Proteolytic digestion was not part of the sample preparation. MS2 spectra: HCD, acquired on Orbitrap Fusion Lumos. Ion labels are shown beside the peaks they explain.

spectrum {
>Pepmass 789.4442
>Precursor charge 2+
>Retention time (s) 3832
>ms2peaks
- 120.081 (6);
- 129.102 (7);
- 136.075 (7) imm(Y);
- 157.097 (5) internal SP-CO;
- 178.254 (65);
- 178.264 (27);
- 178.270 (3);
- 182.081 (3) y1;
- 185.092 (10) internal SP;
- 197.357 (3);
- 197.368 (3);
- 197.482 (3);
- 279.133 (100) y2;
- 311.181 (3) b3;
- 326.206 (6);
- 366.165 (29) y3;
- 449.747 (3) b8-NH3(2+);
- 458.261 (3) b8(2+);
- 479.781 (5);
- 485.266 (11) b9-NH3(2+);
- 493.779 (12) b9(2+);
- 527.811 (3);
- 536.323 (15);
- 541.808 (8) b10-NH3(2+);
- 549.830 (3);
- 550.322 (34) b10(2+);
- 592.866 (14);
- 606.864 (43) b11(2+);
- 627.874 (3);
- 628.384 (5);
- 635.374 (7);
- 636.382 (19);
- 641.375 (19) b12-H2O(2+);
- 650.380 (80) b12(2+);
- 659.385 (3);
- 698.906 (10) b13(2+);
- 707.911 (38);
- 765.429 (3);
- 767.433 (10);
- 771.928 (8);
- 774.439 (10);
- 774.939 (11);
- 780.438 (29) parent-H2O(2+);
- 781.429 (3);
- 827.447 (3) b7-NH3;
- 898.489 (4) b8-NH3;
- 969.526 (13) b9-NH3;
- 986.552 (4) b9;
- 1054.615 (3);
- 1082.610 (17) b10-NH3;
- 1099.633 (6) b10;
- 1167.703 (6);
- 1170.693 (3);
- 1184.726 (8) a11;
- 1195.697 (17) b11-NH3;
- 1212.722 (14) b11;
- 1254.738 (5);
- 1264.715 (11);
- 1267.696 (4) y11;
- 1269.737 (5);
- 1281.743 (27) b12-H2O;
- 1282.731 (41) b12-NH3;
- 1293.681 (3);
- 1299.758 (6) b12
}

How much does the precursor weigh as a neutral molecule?
1576.874 Da = 2 × (m/z − 1.00728).

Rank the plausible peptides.
GPRRYTIAALLSPY - high, 99%